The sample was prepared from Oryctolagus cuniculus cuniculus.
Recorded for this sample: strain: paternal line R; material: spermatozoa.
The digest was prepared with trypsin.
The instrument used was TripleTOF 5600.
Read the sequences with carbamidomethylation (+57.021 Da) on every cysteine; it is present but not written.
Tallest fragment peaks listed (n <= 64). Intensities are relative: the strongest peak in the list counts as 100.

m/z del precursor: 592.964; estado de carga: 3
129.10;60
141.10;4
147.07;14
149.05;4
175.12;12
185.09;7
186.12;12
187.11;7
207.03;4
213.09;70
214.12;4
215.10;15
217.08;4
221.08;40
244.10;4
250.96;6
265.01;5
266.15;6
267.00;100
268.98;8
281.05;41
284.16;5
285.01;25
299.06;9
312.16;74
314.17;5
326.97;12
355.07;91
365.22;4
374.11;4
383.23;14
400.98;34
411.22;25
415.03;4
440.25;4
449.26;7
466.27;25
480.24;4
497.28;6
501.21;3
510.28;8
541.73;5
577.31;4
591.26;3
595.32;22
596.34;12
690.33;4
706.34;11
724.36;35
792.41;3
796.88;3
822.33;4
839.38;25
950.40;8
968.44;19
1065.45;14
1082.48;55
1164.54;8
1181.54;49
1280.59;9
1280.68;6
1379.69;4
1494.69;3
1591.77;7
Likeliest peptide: GKPDVVVNEDEEYKR - confident, 98%
Modified residues: none; Elemental formula: C76H121N21O28; Theoretical neutral mass: 1775.8690 Da; Bond coverage: 12 of 14; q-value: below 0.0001; Protein: Acetyl-CoA acetyltransferase, mitochondrial (ACAT1, G1SIJ2); Organism: Oryctolagus cuniculus; Neutral mass: 1775.870 Da; Order not shown by the fragments: G1-K2, Y13-K14
Fragment ions:
175.12,y1
186.12,b2
266.15,b3-NH3
312.16,int. PDV
314.17,int. DVV
374.11,int. EDE
411.22,int. PDVV
440.25,int. KPDV
449.26,y3-NH3
466.27,y3
480.24,b5-NH3
497.28,b5
577.31,y4-H2O
595.32,y4
596.34,b6
706.34,y5-H2O
724.36,y5
792.41,b8-NH3
839.38,y6
968.44,y7
1065.45,y8-NH3
1082.48,y8
1164.54,b11-H2O
1181.54,y9
1280.59,y10
1379.69,y11
1494.69,y12
1591.77,y13